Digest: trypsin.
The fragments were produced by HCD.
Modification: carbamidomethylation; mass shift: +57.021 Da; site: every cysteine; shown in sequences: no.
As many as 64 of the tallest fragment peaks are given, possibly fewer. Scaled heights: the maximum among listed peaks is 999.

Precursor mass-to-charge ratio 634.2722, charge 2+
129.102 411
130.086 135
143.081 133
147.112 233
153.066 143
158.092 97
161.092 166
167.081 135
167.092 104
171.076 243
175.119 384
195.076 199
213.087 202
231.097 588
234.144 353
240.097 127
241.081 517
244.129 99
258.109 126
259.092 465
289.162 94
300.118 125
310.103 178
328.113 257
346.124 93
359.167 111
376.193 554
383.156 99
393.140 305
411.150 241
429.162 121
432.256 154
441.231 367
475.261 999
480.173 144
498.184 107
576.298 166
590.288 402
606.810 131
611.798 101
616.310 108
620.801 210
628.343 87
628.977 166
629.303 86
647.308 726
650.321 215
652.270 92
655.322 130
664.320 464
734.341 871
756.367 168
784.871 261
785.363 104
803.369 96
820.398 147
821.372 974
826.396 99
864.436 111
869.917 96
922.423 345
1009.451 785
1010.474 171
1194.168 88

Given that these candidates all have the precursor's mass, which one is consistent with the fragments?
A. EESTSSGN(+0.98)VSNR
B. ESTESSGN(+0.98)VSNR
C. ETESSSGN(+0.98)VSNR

Option: A; peptide: EESTSSGN(+0.98)VSNR.

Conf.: secure
Peaks accounted for:
mz,ion
175.12,y1
289.16,y2
376.19,y3
475.26,y4
590.29,y5
647.31,y6
734.34,y7
821.37,y8
922.42,y9
1009.45,y10
259.09,b2
346.12,b3
158.09,y1-NH3
359.17,y3-NH3
629.30,y6-H2O
803.37,y8-H2O
241.08,b2-H2O
328.11,b3-H2O
429.16,b4-H2O
231.10,a2